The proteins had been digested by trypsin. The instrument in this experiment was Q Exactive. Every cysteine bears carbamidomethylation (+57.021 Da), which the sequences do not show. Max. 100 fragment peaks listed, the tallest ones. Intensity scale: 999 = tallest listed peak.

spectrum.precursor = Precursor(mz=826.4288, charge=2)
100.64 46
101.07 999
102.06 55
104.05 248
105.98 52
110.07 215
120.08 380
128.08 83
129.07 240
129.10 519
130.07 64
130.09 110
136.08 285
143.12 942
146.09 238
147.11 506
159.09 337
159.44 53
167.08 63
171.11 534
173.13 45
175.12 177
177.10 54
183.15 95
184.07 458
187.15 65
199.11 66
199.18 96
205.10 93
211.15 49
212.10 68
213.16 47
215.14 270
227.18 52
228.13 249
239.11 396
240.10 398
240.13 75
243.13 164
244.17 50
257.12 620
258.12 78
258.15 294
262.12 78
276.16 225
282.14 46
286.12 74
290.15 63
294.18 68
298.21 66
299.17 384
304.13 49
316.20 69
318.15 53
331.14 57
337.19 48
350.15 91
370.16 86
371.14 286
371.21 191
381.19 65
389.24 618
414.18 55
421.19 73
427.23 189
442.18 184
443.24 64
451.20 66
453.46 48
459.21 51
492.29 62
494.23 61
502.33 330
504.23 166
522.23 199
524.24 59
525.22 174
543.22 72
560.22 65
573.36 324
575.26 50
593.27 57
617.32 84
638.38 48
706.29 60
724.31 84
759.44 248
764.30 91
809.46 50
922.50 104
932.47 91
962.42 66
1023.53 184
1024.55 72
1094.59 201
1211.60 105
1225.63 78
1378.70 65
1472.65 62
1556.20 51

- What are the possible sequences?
  * AVQQMATYWAILEK: 99%

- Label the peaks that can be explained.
  m/z 101.07: immonium Q
m/z 102.06: immonium E
m/z 104.05: immonium M
m/z 129.10: y1-H2O+
m/z 130.09: y1-NH3+
m/z 136.08: immonium Y
m/z 143.12: a2+
m/z 147.11: y1+
m/z 159.09: immonium W
m/z 171.11: b2+
m/z 258.15: y2-H2O+
m/z 276.16: y2+
m/z 282.14: b3-NH3+
m/z 286.12: internal MAT-H2O
m/z 298.21: internal AIL
m/z 299.17: b3+
m/z 304.13: internal MAT
m/z 331.14: internal QMA
m/z 371.21: internal WAI
m/z 389.24: y3+
m/z 421.19: internal YWA
m/z 427.23: b4+
m/z 451.20: internal TYW
m/z 502.33: y4+
m/z 522.23: internal ATYW
m/z 573.36: y5+
m/z 759.44: y6+
m/z 922.50: y7+
m/z 1023.53: y8+
m/z 1094.59: y9+
m/z 1225.63: y10+

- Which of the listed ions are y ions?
  y1, y2, y3, y4, y5, y6, y7, y8, y9 and y10.

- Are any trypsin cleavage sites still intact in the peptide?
  No, none.

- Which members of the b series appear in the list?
  b2, b3 and b4.

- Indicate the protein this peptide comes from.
  Protein PBDC1 homolog (NCU09442, Q7S1X3), residues 30 to 43.